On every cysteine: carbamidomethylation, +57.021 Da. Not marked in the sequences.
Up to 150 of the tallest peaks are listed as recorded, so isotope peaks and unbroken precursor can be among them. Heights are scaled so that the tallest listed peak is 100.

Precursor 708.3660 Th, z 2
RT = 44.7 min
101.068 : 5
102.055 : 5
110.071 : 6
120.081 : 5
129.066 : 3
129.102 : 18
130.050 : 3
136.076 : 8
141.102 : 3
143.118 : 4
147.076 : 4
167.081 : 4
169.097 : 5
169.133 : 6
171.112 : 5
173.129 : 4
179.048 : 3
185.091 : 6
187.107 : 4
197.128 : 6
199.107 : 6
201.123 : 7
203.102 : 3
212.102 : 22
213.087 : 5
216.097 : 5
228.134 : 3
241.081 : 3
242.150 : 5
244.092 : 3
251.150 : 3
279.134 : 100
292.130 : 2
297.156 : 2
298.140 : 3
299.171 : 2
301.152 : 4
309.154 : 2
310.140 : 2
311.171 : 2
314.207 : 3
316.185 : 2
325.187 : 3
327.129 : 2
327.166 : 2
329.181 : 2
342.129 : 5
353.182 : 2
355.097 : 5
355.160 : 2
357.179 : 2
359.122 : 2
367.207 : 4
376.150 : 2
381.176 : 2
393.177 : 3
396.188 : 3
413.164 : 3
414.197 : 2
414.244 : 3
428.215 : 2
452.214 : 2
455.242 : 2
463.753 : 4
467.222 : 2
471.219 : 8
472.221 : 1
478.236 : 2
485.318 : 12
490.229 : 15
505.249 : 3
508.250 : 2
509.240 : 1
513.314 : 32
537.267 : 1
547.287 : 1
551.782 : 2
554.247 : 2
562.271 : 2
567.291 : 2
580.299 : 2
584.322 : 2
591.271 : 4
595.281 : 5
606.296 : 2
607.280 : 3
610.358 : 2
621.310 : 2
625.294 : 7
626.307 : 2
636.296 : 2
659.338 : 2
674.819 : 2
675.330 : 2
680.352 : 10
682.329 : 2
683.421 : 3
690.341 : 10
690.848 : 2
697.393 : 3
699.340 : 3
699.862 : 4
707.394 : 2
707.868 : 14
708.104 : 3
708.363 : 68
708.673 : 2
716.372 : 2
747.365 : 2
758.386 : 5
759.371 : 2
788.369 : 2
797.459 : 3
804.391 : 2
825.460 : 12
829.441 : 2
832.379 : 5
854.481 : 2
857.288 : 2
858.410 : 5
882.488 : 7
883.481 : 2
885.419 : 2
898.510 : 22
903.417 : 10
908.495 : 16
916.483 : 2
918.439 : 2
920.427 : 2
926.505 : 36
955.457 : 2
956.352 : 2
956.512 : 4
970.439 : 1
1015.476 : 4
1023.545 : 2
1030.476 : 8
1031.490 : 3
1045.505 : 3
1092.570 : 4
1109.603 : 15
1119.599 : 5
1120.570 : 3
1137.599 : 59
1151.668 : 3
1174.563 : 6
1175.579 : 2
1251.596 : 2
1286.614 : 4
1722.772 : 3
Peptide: VRTGVPSQTPNPY
Probability: 99%
Elemental formula: C62H98N18O20; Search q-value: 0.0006; Observed mass: 1414.717 Da; Order not fixed by the main ion series: V1-G4, P12-Y13
Ion assignments: 136.076 = imm. Y, 167.081 = internal PS-H2O, 169.133 = internal VP-CO, 171.112 = internal TP-CO, 185.091 = internal PS, 197.128 = internal VP, 199.107 = internal TP, 212.102 = internal PN, 216.097 = internal SQ, 279.134 = y2, 309.154 = internal PNP, 327.166 = internal QTP, 376.150 = y3-NH3, 393.177 = y3, 414.197 = internal PSQT, 414.244 = b4, 455.242 = b9-NH3²⁺, 463.753 = b9²⁺, 472.221 = y4-H2O, 485.318 = a5, 490.229 = y4, 513.314 = b5, 591.271 = y5, 610.358 = b6, 625.294 = internal PSQTPN, 697.393 = b7, 699.862 = prec-NH3²⁺, 708.363 = prec²⁺, 797.459 = a8, 825.460 = b8, 885.419 = y8-H2O, 898.510 = a9, 903.417 = y8, 908.495 = b9-H2O, 926.505 = b9, 1023.545 = b10, 1109.603 = a11, 1119.599 = b11-H2O, 1120.570 = b11-NH3, 1137.599 = b11

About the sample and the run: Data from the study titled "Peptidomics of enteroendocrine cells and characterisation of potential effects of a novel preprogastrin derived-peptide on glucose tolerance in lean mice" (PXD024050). Sampled organism(s): Mus musculus. The peptides were not produced by a protease digestion step. Instrument = Q Exactive.